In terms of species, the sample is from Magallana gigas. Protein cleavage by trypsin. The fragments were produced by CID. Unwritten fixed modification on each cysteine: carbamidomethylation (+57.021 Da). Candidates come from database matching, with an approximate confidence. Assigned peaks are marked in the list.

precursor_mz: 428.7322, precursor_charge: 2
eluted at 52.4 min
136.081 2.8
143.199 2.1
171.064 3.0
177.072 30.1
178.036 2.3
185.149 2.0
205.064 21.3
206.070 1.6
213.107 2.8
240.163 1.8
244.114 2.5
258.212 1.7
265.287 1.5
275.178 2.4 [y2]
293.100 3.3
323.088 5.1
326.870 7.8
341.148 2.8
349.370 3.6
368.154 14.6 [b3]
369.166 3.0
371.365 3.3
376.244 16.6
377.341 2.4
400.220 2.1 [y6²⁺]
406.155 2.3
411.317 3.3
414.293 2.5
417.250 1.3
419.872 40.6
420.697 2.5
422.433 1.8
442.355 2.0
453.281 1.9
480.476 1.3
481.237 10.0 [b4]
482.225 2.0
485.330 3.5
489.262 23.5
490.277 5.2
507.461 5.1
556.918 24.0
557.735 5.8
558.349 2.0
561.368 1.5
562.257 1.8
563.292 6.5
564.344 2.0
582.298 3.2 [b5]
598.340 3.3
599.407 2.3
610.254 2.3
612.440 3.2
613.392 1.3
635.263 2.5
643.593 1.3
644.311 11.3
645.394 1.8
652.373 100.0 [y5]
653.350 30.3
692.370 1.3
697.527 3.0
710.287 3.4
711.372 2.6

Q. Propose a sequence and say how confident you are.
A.
* GFYLTQK | 99%

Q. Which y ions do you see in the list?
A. y2, y5 and y6.

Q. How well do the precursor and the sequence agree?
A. m/z (calc) = 428.7318; error = +0.9 ppm.

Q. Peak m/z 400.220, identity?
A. The signal at m/z 400.220 is annotated y6²⁺: the last 6 residues (FYLTQK), charge 2+.

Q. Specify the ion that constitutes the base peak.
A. The peak at m/z 652.373 is assigned to y5, which represents the last 5 residues (YLTQK), charge 1+.